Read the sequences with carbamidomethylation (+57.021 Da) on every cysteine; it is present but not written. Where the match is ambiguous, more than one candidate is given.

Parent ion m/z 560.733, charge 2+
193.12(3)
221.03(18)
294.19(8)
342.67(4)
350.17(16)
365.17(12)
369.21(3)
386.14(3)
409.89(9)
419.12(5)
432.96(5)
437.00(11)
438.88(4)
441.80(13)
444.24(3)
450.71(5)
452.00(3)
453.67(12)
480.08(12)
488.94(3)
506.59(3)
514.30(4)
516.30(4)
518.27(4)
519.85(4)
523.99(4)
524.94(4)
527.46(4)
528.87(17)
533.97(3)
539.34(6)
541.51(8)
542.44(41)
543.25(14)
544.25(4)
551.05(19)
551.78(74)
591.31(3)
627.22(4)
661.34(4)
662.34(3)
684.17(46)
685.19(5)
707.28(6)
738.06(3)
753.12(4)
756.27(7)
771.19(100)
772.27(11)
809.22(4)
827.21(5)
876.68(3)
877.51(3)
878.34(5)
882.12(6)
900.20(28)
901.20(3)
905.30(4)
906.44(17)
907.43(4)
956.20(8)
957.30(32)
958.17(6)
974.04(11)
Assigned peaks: 193.12 a(2), 221.03 b(2), 294.19 y(2), 350.17 b(3), 365.17 y(3), 419.12 b(4)-H2O, 437.00 b(4), 441.80 y(8)-H2O++, 480.08 y(4), 551.78 precursor-H2O++, 627.22 y(5), 684.17 y(6), 685.19 y(6) isotope, 738.06 b(7)-H2O, 753.12 y(7)-H2O, 756.27 b(7), 771.19 y(7), 772.27 y(7) isotope, 809.22 b(8)-H2O, 827.21 b(8), 900.20 y(8), 901.20 y(8) isotope, 956.20 b(9)-H2O, 957.30 y(9), 958.17 y(9) isotope, 974.04 b(9)
Putative peptide: YGESGM[Oxidation]DAFK
ID confidence: high
Not ruled out: none
Calculated monoisotopic mass: 1119.4543 Da
Bond coverage: 9 of 9
Species: Mus musculus
Order not fixed by the main ion series: none

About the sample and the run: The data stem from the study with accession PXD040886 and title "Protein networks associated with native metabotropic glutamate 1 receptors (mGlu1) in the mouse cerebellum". Species: Mus musculus. Proteolysis: trypsin. Acquisition details: instrument LTQ Orbitrap, fragmentation CID. Expect fragment mass errors of up to 0.5 m/z.